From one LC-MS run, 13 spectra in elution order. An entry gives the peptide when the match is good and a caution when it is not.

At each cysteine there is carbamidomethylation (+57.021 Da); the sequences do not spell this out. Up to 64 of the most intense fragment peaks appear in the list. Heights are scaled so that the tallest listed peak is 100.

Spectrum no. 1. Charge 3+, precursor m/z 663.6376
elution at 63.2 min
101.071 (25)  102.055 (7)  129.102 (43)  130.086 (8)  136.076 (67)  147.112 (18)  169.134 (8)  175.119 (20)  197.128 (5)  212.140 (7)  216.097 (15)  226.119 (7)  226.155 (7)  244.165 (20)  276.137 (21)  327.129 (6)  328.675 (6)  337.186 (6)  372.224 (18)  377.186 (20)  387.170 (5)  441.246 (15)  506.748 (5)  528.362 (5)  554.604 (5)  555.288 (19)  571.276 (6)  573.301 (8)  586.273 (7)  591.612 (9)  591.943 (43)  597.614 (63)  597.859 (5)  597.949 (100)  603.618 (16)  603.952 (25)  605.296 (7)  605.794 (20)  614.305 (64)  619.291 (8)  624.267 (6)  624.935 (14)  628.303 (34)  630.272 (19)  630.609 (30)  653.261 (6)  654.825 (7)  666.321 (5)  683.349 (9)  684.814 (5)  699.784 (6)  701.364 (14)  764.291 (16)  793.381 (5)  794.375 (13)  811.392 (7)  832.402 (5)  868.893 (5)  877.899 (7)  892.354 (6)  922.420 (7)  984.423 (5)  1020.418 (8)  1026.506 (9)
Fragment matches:
mz,ion
101.07,Q immonium
129.10,y1-H2O
130.09,y1-NH3
136.08,Y immonium
147.11,y1
212.14,b2-CH4SO
276.14,b2
372.22,y3
377.19,b3
441.25,y4-H3PO4
573.30,b5
653.26,y5
683.35,b6-H2O
699.78,y11-NH3(2+)
701.36,b6
764.29,y6-NH3
892.35,y7-NH3
1020.42,y8-NH3
Putative peptide: M[Oxidation]KTPVQYSQQQNS[Phospho]PQK selected as M+1
Confidence in the match: probable

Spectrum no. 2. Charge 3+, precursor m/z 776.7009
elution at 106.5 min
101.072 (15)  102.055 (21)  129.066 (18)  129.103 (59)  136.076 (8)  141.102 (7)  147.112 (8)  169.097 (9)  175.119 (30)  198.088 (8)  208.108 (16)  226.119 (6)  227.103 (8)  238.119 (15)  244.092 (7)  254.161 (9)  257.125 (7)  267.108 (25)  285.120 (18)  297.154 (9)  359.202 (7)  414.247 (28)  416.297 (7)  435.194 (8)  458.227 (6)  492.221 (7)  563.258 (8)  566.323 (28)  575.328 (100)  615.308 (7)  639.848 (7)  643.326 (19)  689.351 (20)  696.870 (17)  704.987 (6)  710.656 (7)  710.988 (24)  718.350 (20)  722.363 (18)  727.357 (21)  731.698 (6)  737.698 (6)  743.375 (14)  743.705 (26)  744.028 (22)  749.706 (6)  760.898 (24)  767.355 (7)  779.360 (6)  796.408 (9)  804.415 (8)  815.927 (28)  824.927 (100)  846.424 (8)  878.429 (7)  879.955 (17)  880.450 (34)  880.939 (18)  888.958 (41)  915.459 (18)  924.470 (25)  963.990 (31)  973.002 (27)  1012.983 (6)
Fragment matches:
mz,ion
101.07,a2
102.06,E immonium
129.07,b2
141.10,int(PA-CO)
169.10,int(PA)
175.12,y1
198.09,b3-H2O
227.10,int(EP)
244.09,int(NE)
254.16,int(PR)
257.13,int(AQG)
285.12,b4-H3PO4
297.15,int(PAQ)
414.25,y4
566.32,y11-H2O(2+)
575.33,y11(2+)
639.85,y12(2+)
696.87,y13(2+)
743.71,prec-H3PO4(3+)
760.90,y14(2+)
815.93,y16-H2O(2+)
824.93,y16(2+)
879.96,y17-H2O(2+)
880.45,y17-NH3(2+)
888.96,y17(2+)
924.47,y18(2+)
963.99,y19-H2O(2+)
973.00,y19(2+)
Putative peptide: AGSS[Phospho]PAQGAQNEPPRLNASPAAR selected as M+1
Confidence in the match: likely
Not ruled out: AGS[Phospho]SPAQGAQNEPPRLNASPAAR selected as M+1 - unlikely
Localization is not certain.

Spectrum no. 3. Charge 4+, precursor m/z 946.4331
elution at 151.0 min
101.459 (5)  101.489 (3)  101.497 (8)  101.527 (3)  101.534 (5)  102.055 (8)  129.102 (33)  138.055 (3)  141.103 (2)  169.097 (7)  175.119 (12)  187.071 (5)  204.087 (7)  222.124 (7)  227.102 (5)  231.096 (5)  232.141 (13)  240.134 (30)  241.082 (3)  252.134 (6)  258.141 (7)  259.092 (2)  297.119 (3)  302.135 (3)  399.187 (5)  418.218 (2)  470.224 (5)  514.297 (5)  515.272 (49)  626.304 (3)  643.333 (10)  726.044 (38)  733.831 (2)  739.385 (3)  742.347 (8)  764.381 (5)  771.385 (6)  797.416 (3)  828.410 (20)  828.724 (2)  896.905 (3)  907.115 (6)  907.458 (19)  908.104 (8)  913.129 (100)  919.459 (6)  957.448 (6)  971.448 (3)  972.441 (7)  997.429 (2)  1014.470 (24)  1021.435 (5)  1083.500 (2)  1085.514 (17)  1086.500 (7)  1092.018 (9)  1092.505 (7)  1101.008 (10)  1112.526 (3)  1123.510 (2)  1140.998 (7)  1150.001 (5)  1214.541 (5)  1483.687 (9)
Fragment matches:
mz,ion
102.06,a1
169.10,b3-H2O(2+)
175.12,y1
187.07,int(EG)
227.10,int(PE)
231.10,int(TE)
232.14,y2
240.13,b2-H2O
258.14,b2
302.14,int(ATE)
399.19,int(PATE)
418.22,y3
470.22,y8-H2O(2+)
515.27,y4
626.30,y5-NH3
643.33,y5
733.83,y14-NH3(2+)
742.35,y14(2+)
771.39,y6
828.41,y7
919.46,y18(2+)
957.45,y8
972.44,b18-H3PO4(2+)
997.43,y9-NH3
1014.47,y9
1021.44,b18(2+)
1083.50,b10-NH3
1085.51,y10
1101.01,b21-H3PO4(2+)
1141.00,b21-H2O(2+)
1150.00,b21(2+)
1214.54,y11
1483.69,y14
Putative peptide: EKPTDTEGLEGS[Phospho]PEKHEPSAVPATEAGEGQQPWGR selected as M+1
Confidence in the match: likely
Not ruled out: EKPTDT[Phospho]EGLEGSPEKHEPSAVPATEAGEGQQPWGR selected as M+1 - unlikely
Localization is not certain.

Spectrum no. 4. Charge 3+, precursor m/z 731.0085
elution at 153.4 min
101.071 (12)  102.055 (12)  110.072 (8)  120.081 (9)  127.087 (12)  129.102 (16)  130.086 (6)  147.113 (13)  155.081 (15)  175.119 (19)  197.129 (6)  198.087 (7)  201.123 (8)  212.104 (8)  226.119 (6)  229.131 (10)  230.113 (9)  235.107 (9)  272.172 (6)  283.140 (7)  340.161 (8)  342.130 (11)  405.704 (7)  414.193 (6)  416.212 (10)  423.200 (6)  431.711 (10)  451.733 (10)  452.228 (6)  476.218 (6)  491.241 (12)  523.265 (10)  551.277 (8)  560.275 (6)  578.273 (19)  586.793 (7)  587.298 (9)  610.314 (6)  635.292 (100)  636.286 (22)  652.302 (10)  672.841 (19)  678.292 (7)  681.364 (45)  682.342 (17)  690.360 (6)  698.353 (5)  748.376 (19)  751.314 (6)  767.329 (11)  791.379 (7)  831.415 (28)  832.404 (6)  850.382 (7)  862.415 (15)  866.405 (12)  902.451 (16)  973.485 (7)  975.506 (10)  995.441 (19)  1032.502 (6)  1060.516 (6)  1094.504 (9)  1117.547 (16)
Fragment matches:
mz,ion
101.07,Q immonium
110.07,H immonium
127.09,a2
155.08,b2
175.12,y1
212.10,b3
229.13,y2-NH3
230.11,int(SAA)
283.14,int(PGQ)
340.16,b4
416.21,y9-H3PO4(2+)
423.20,b10-NH3(2+)
431.71,b10(2+)
451.73,y10-H3PO4(2+)
491.24,y5
551.28,b13-H2O(2+)
560.28,b13(2+)
578.27,y6
586.79,b14-H2O(2+)
587.30,b14-H2O(2+) 13C
635.29,y7
672.84,b16-H3PO4(2+)
678.29,b8
748.38,y8
791.38,b9
831.42,y9-H3PO4
850.38,b19(2+)
862.42,b10
902.45,y10-H3PO4
973.49,y11-H3PO4
975.51,b11
1060.52,y12-H3PO4
1117.55,y13-H3PO4
Putative peptide: GPGQGSGHLAIGSAAT[Phospho]LGSGGMAR selected as M+1
Confidence in the match: probable
Not ruled out: GPGQGSGHLAIGS[Phospho]AATLGSGGMAR selected as M+1 - unlikely
Localization is not certain.

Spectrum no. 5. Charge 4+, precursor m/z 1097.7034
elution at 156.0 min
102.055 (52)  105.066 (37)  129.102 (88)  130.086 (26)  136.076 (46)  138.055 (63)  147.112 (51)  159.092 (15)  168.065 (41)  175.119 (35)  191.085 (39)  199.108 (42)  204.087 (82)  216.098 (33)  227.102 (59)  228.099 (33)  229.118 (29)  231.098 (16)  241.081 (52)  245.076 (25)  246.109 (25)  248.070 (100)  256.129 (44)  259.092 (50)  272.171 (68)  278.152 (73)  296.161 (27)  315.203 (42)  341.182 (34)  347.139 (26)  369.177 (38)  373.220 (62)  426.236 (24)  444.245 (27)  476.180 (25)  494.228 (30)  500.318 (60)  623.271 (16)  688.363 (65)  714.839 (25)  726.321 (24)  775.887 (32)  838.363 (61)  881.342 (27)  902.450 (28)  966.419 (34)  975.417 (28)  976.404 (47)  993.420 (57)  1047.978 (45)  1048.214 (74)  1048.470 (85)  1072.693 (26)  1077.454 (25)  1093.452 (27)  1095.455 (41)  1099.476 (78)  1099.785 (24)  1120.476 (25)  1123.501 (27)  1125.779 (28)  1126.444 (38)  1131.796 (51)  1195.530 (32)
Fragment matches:
mz,ion
102.06,E immonium
129.10,y1-H2O
130.09,y1-NH3
136.08,Y immonium
147.11,y1
216.10,b2
278.15,y2
296.16,int(PPT)
369.18,b4-NH3
494.23,y4
623.27,y5
838.36,y7
966.42,y8
975.42,b9-H2O
976.40,b9-NH3
993.42,b9
1072.69,prec-H3PO4(4+)
1077.45,y9-H2O
1095.46,y9
1123.50,b20(2+)
1131.80,y29(3+)
Putative peptide: QSGLYDSQNPPTVNNCAQDRES[Phospho]PDGSYTEEQSQESEMK selected as M+2
Confidence in the match: possible
Not ruled out: QSGLYDSQNPPTVNNCAQDRESPDGSY[Phospho]TEEQSQESEMK selected as M+2 - unlikely; QSGLYDSQNPPTVNNCAQDRESPDGS[Phospho]YTEEQSQESEMK selected as M+2 - unlikely; QSGLYDSQNPPTVNNCAQDRESPDGSYT[Phospho]EEQSQESEMK selected as M+2 - unlikely
Localization is not certain.

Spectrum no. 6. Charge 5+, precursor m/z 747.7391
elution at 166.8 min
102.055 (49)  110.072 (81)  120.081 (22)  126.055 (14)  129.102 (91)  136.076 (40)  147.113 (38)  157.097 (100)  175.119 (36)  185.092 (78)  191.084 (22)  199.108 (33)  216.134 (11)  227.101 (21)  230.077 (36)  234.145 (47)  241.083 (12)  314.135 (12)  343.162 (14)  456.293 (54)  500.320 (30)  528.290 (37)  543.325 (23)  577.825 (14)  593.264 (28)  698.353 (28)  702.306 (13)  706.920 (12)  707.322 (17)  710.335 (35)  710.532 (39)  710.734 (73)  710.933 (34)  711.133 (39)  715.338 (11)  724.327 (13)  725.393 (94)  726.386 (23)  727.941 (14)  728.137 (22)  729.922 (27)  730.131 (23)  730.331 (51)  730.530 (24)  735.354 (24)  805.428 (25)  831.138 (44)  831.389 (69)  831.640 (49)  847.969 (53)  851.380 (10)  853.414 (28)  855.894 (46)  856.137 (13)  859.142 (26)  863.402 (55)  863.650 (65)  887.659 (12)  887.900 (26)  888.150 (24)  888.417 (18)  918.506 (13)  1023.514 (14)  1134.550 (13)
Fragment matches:
mz,ion
102.06,E immonium
110.07,H immonium
129.10,y1-H2O
136.08,Y immonium
147.11,y1
157.10,a2
185.09,b2
216.13,y2-H2O
234.15,y2
314.14,b3
528.29,y9(2+)
577.83,y10(2+)
805.43,y7
918.51,y8
Putative peptide: SPEGEQEDRPGLHAY[Phospho]EKEDSDEVHLEELSLSK selected as M+2
Confidence in the match: possible
Not ruled out: SPEGEQEDRPGLHAYEKEDS[Phospho]DEVHLEELSLSK selected as M+2 - unlikely; S[Phospho]PEGEQEDRPGLHAYEKEDSDEVHLEELSLSK selected as M+2 - unlikely
Localization is not certain.

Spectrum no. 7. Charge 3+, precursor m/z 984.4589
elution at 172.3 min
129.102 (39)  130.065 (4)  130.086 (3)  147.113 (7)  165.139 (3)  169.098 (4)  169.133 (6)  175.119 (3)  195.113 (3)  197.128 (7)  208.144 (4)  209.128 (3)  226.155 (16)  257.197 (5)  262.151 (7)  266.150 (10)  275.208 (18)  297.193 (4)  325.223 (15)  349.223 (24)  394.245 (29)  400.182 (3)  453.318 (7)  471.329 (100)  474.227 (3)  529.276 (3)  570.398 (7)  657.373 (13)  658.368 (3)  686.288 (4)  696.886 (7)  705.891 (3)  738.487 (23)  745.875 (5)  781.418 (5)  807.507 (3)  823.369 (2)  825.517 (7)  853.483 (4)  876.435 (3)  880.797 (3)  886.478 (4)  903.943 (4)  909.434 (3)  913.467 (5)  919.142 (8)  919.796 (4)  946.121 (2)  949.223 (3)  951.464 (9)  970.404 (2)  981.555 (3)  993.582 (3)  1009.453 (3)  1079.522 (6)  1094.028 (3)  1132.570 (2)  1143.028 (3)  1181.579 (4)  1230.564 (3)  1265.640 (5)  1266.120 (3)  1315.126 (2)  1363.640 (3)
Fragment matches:
mz,ion
129.10,y1-H2O
130.09,y1-NH3
147.11,y1
169.10,int(PA)
169.13,int(PV-CO)
195.11,int(PP)
197.13,int(PV)
208.14,b2-H2O
209.13,b2-NH3
226.16,b2
257.20,y2-H2O
266.15,int(PPA)
275.21,y2
325.22,int(PVK)
394.25,b4
453.32,y4-H2O
471.33,y4
570.40,y5
657.37,b7-H3PO4
686.29,int(PPS[Phospho]PVQ)
696.89,y13-H3PO4(2+)
738.49,y7
745.88,y13(2+)
807.51,y8-H2O
825.52,y8
853.48,b9-H3PO4
951.46,b9
981.56,b10-H3PO4
993.58,y9-H2O
1079.52,b10
1230.56,y22-H3PO4(2+)
1363.64,b13-H3PO4
Putative peptide: KPPAPPS[Phospho]PVQSQS[Phospho]PS[Phospho]TNWSPAVPVKK
Confidence in the match: unlikely
Not ruled out: KPPAPPS[Phospho]PVQSQS[Phospho]PSTNWS[Phospho]PAVPVKK - unlikely; KPPAPPS[Phospho]PVQSQS[Phospho]PST[Phospho]NWSPAVPVKK - unlikely; KPPAPPS[Phospho]PVQS[Phospho]QSPS[Phospho]TNWSPAVPVKK - unlikely
Localization is not certain.

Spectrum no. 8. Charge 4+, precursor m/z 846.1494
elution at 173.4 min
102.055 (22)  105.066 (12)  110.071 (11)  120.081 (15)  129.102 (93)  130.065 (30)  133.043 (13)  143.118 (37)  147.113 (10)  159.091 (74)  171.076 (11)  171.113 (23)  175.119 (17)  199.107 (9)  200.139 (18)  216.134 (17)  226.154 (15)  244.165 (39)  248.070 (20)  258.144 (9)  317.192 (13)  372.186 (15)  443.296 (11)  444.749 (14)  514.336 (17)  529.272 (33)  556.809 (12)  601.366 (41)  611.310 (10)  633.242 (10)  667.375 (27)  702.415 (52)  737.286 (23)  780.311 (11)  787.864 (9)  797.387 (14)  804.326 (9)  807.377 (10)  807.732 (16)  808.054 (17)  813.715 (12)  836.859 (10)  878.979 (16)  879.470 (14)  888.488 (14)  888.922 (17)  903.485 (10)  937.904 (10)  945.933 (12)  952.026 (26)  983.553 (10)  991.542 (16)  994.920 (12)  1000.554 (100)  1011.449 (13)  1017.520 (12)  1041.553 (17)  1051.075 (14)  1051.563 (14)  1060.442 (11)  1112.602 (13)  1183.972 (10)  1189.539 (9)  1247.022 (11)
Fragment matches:
mz,ion
102.06,E immonium
129.10,y1-H2O
133.04,C(cam) immonium
147.11,y1
159.09,W immonium
199.11,b2-NH3
200.14,int(AK)
216.13,b2
226.15,y2-H2O
244.17,y2
248.07,int(SC)
372.19,b4-H3PO4
443.30,y4
444.75,y8(2+)
514.34,y5
601.37,y6
667.38,y18(3+)
702.42,y7
737.29,b7-H3PO4
888.49,y8
903.49,y16(2+)
952.03,y17(2+)
991.54,y18-H2O(2+)
1000.55,y18(2+)
1017.52,y9
1051.08,y19(2+)
1247.02,b22(2+)
Putative peptide: SKSS[Phospho]PTS[Phospho]PTSCTPPPRPPVLEEWTSAAKPK selected as M+1
Confidence in the match: possible
Not ruled out: SKS[Phospho]SPTS[Phospho]PTSCTPPPRPPVLEEWTSAAKPK selected as M+1 - unlikely; SKSS[Phospho]PT[Phospho]SPTSCTPPPRPPVLEEWTSAAKPK selected as M+1 - unlikely
Localization is not certain.

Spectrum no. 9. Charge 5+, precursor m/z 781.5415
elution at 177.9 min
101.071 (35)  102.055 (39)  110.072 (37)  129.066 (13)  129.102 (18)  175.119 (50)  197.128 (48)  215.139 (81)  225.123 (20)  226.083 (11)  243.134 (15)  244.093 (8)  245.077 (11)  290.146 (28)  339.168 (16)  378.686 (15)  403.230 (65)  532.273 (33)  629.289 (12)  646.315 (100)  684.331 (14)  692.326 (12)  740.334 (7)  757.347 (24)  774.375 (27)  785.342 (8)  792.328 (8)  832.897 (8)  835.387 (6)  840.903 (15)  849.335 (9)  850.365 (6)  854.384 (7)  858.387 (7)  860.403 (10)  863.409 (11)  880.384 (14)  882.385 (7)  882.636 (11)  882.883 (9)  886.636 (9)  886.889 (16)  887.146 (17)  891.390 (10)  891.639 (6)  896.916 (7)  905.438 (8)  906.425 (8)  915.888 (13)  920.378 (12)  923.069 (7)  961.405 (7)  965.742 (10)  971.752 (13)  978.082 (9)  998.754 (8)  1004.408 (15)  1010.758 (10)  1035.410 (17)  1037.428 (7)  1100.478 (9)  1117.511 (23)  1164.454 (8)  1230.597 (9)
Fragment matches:
mz,ion
101.07,Q immonium
102.06,a1
110.07,H immonium
129.07,int(GA)
175.12,y1
215.14,a2
225.12,b2-H2O
226.08,int(NE-H2O)
243.13,b2
244.09,int(NE)
245.08,int(DE)
290.15,y2
339.17,b3-H2O
378.69,y6-H2O(2+)
403.23,y3
532.27,y4
629.29,y5-NH3
646.32,y5
684.33,y11(2+)
740.33,y12-NH3(2+)
757.35,y6-NH3
774.38,y6
792.33,b7-H2O
896.92,y15-NH3(2+)
905.44,y15(2+)
920.38,b9-H2O
1035.41,b10-H2O
1100.48,y9-NH3
1117.51,y9
1164.45,b11-H2O
1230.60,y10
Putative peptide: ELNSNHDGADETS[Phospho]EKEQQEAIEHIDEVQNEIDR selected as M+2
Confidence in the match: possible
Not ruled out: ELNS[Phospho]NHDGADETSEKEQQEAIEHIDEVQNEIDR selected as M+2 - unlikely; ELNSNHDGADET[Phospho]SEKEQQEAIEHIDEVQNEIDR selected as M+2 - unlikely
Localization is not certain.

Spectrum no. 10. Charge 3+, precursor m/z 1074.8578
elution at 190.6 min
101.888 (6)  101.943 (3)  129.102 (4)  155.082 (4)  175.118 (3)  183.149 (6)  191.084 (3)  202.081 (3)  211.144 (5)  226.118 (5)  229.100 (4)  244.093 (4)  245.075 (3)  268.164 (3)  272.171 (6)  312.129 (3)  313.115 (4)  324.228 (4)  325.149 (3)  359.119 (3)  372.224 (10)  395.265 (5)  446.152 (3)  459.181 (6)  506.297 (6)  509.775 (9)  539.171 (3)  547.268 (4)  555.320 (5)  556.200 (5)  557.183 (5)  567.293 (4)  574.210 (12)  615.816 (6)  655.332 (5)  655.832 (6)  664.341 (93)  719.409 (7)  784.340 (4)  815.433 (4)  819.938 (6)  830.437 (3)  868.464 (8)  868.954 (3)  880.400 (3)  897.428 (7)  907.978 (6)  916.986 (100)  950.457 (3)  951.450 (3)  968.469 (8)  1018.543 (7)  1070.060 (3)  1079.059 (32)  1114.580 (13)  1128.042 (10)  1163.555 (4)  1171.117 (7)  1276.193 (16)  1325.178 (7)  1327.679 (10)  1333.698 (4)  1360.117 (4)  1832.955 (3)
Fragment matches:
mz,ion
175.12,y1
183.15,int(PI-CO)
202.08,int(SN)
211.14,int(PI)
244.09,int(NE)
245.08,int(ED)
272.17,y2
312.13,b4-H2O
313.12,b4-NH3
324.23,int(PIL)
359.12,int(NED)
395.27,int(PILA)
446.15,int(SNED)
459.18,b5
506.30,int(PPPTI)
509.78,y9(2+)
556.20,b6-H2O
557.18,b6-NH3
567.29,y10(2+)
574.21,b6
615.82,y11(2+)
655.33,y12-H2O(2+)
655.83,y12-NH3(2+)
664.34,y12(2+)
784.34,b8
819.94,y15(2+)
868.46,y16(2+)
880.40,b9-NH3
897.43,b9
907.98,y17-H2O(2+)
916.99,y17(2+)
950.46,b10-H2O
951.45,b10-NH3
968.47,b10
1018.54,y9
1079.06,y21-H3PO4(2+)
1114.58,y22-H3PO4(2+)
1128.04,y21(2+)
1163.56,y22(2+)
1171.12,y23-H3PO4(2+)
1276.19,y25-H3PO4(2+)
1325.18,y25(2+)
1327.68,y12
1333.70,y26-H3PO4(2+)
1832.96,y17
Putative peptide: AGSNEDPILAPSGT[Phospho]PPPTIPPDETFGGRVPR
Confidence in the match: possible
Not ruled out: AGSNEDPILAPS[Phospho]GTPPPTIPPDETFGGRVPR - unlikely
Localization is not certain.

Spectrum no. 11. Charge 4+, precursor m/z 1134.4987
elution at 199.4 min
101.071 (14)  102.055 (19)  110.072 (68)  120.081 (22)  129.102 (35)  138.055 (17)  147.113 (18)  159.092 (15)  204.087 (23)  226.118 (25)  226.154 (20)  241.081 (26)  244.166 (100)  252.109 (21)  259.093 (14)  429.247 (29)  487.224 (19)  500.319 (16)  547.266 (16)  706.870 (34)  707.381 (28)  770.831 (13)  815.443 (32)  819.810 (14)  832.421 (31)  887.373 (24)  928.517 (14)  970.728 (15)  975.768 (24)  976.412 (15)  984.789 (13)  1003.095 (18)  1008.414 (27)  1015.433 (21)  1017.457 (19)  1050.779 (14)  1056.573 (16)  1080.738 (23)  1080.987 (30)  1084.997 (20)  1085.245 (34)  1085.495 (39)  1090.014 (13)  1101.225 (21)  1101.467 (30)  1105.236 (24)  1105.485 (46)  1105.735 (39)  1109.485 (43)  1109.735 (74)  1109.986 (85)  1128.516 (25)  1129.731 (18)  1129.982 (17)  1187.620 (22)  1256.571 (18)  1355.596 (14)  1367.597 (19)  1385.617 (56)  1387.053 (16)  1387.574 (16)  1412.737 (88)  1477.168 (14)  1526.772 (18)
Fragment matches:
mz,ion
101.07,Q immonium
102.06,a1
110.07,H immonium
120.08,F immonium
129.10,y1-H2O
147.11,y1
159.09,W immonium
226.12,int(PQ)
226.15,y2-H2O
244.17,y2
252.11,int(HN)
429.25,y4
487.22,b4
706.87,y12(2+)
815.44,y7
832.42,y14(2+)
887.37,b8
928.52,y8
1015.43,b9
1056.57,y9
1109.49,prec-H3PO4(4+)
1109.74,prec-H3PO4(4+) 13C
1109.99,prec-H3PO4(4+) 13C2
1128.52,b10
1129.73,prec-NH3(4+)
1129.98,prec-NH3(4+) 13C
1187.62,y10
1256.57,b11
1367.60,b12-H2O
1385.62,b12
1412.74,y12
1477.17,y25-H3PO4(2+)
1526.77,y13
Putative peptide: ENSRPMGDQIQEPES[Phospho]EHGS[Phospho]EPDFLHNPQMQISWLGQPK selected as M+2
Confidence in the match: probable

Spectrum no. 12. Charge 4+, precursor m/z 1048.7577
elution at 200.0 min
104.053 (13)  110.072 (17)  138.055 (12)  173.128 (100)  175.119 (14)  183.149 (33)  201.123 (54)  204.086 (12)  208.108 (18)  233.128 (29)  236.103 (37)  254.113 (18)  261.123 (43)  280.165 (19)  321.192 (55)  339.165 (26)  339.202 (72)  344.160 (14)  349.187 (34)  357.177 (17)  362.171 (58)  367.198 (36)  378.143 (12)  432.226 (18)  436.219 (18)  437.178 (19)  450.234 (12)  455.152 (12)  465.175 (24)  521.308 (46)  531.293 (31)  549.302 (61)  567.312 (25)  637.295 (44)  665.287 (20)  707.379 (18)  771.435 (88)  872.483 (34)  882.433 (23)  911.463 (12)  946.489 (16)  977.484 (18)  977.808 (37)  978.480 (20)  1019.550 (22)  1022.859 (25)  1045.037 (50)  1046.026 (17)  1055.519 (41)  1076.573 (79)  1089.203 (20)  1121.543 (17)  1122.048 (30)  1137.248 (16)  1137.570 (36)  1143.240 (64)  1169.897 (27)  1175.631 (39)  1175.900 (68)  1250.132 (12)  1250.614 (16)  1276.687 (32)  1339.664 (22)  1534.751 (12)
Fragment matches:
mz,ion
110.07,H immonium
173.13,a2
175.12,y1
201.12,b2
280.17,y5-H2O(2+)
344.16,int(PYT-H2O)
357.18,b4-H3PO4
362.17,int(PYT)
378.14,int(S[Phospho]PI)
455.15,b4
465.18,int(SS[Phospho]PI)
567.31,b6-H3PO4
637.30,a6
665.29,b6
707.38,y13(2+)
771.44,y7
872.48,y8
911.46,y17(2+)
1019.55,y9
1045.04,y20(2+)
1055.52,y30(3+)
1076.57,y10
1089.20,y31(3+)
1175.63,y11
1175.90,y33(3+)
1276.69,y12
Putative peptide: TVSS[Phospho]PIPYTPSPS[Phospho]SSRPISPGLSYASHTVGFTPPTSLTR selected as M+2
Confidence in the match: unlikely
Not ruled out: TVS[Phospho]SPIPYTPS[Phospho]PSSSRPISPGLSYASHTVGFTPPTSLTR selected as M+2 - unlikely; TVS[Phospho]SPIPYT[Phospho]PSPSSSRPISPGLSYASHTVGFTPPTSLTR selected as M+2 - unlikely; TVS[Phospho]SPIPYTPSPSSSRPIS[Phospho]PGLSYASHTVGFTPPTSLTR selected as M+2 - unlikely
Localization is not certain.

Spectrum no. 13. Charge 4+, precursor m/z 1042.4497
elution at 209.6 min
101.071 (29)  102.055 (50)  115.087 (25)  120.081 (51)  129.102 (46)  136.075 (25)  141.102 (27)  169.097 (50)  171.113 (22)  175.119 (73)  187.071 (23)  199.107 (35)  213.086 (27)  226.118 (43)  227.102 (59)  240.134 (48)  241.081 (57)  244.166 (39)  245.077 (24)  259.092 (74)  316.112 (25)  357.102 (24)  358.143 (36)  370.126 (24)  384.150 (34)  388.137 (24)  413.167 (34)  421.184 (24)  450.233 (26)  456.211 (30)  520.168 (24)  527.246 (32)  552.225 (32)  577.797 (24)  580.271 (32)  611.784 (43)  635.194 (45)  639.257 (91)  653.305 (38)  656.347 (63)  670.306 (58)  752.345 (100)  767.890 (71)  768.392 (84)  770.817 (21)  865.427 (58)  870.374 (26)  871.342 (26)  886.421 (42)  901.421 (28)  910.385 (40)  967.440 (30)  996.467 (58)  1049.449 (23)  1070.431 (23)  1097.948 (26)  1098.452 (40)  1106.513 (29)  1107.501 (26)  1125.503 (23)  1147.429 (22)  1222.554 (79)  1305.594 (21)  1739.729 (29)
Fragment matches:
mz,ion
101.07,Q immonium
102.06,E immonium
169.10,b3-H2O(2+)
175.12,y1
187.07,int(DA)
213.09,int(PD)
226.12,int(QP)
227.10,b4-NH3(2+)
240.13,b2-H2O
241.08,int(EE-H2O)
259.09,int(EE)
316.11,int(DAE)
358.14,int(PEM)
370.13,int(EEE-H2O)
384.15,int(PNGD)
388.14,int(EEE)
413.17,int(EPDA)
421.18,y3
456.21,int(PAATD)
527.25,int(PAATDA)
552.23,y4
611.78,y10(2+)
639.26,y5
653.31,y11-H3PO4(2+)
670.31,b6
752.35,y6
770.82,b14(2+)
865.43,y7
870.37,b16(2+)
901.42,y16-H3PO4(2+)
910.39,b17-NH3(2+)
967.44,b9
996.47,y8
1097.95,b21(2+)
1098.45,b21(2+) 13C
1107.50,y9-H2O
1125.50,y9
1222.55,y10
1305.59,y11-H3PO4
1739.73,b16
Putative peptide: KEPDAEPAEGEEEEAQPAATDAPNGDLT[Phospho]PEMILSMMDR selected as M+2
Confidence in the match: probable

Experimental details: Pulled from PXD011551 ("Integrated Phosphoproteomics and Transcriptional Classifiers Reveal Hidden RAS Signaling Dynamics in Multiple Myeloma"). Sampled organism(s): Homo sapiens. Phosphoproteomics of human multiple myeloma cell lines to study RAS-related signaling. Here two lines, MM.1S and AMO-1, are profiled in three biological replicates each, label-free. Cells lysed in guanidine HCl, trypsin digested, desalted on C18, phosphopeptides enriched by Fe3+-IMAC; nanoLC 3.5 h gradient on C18, Q Exactive Plus, data-dependent HCD, label-free. Sample details: health: multiple myeloma; strain: AMO-1; extract: phosphopeptide enrichment (Fe3+-IMAC). Proteins were subjected to digestion with trypsin. Mass spectrometer: Q Exactive Plus. Fragmentation method: HCD.